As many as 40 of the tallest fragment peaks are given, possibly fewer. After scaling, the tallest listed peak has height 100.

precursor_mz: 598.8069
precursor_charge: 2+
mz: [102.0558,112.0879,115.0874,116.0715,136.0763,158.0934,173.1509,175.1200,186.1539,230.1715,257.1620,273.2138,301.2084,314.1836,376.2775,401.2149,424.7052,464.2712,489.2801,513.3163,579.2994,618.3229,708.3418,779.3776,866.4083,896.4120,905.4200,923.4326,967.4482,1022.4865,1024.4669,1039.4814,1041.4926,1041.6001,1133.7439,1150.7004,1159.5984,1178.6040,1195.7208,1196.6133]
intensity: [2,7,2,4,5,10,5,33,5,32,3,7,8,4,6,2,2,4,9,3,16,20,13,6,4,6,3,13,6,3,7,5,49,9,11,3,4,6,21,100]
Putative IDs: {"[TMT6plex]-AYDEASGVR": "firm, 99%"}
Modified residues: a TMT 6/10/11-plex tag on the N-terminus
Elemental formula: C48[13C]4H82N13[15N]O18
Mass error: -3.6 ppm
Intensity explained: 67%
Bonds covered: 8 of 8
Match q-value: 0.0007
Organism: Cupriavidus necator
Order taken from the database: none
Ion assignments: 1196.6133: prec | 175.1200: y(1) | 230.1715: whole tag | 618.3229: y(6) | 579.2994: b(3) | 923.4326: b(7) | 708.3418: b(4) | 158.0934: y(1)-NH3 | 489.2801: y(5) | 301.2084: b(1) | 273.2138: a(1) | 112.0879: immonium R-NH3 | 896.4120: y(8) | 779.3776: b(5) | 136.0763: immonium Y | 866.4083: b(6) | 314.1836: y(3)-NH3 | 464.2712: b(2) | 257.1620: y(2)-NH3 | 905.4200: b(7)-H2O | 102.0558: immonium E | 401.2149: y(4)-NH3

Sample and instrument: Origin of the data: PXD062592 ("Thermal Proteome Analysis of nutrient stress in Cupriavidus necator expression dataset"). Source species: Cupriavidus necator H16. Experimental condition: strain: H16; material: cells. Cleaved with trypsin. Spectra were acquired on Q Exactive. Fragment peaks have been charge-reduced to 1+ wherever their charge could be determined.